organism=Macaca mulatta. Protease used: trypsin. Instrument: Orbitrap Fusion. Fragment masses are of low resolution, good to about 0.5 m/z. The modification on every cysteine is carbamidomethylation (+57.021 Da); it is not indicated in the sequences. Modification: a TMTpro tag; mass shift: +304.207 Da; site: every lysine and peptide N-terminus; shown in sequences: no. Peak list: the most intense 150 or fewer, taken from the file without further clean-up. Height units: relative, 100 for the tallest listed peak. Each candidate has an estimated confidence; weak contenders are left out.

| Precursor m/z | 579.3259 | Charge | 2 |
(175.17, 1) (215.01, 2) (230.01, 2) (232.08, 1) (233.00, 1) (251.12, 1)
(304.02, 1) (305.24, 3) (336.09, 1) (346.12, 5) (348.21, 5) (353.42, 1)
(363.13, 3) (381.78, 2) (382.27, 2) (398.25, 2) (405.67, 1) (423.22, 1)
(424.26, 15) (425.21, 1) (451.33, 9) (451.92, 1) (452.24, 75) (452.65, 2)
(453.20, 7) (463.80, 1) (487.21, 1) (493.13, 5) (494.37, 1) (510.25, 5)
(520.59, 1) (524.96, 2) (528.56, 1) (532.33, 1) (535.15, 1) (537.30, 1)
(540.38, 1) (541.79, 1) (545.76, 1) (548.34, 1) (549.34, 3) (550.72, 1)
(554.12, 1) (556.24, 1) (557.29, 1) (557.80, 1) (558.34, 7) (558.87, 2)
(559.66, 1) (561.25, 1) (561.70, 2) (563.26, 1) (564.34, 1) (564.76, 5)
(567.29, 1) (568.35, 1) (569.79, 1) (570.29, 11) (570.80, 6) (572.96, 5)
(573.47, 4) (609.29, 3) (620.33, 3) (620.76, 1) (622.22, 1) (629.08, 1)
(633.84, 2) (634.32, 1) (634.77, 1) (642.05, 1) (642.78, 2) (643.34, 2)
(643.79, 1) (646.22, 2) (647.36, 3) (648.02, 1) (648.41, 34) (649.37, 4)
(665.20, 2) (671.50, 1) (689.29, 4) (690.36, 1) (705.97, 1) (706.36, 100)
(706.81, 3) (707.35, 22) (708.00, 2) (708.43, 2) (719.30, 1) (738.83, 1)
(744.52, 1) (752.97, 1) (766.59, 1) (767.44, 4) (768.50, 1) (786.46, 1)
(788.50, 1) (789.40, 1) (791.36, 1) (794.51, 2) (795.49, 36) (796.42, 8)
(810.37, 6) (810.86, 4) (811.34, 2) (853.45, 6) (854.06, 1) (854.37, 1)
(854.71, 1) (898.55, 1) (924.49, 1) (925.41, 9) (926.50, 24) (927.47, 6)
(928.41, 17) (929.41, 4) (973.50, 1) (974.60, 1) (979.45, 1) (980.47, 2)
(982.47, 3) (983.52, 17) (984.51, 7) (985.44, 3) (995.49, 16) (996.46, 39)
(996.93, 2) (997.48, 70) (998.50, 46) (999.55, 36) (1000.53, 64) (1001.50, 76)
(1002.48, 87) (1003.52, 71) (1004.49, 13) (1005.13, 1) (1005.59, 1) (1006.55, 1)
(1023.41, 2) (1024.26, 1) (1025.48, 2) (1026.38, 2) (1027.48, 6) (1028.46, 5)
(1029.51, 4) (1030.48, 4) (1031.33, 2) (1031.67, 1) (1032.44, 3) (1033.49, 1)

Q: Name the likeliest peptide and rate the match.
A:
- FPVFMGR, 99%

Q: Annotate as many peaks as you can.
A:
mz,ion
305.24,y5++
346.12,y3-NH3
363.13,y3
424.26,a1
452.24,b1
493.13,y4-NH3
510.25,y4
549.34,b2
570.29,parent-H2O++
609.29,y5
620.33,a3
648.41,b3
649.37,b3 M+1
689.29,y6-NH3
690.36,y6-NH3 M+1
706.36,y6
767.44,a4
795.49,b4
796.42,b4 M+1
926.50,b5
927.47,b5 M+1
983.52,b6
984.51,b6 M+1

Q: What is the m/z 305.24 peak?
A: m/z 305.24 is identified as y5++, representing the last 5 residues (VFMGR), charge 2+.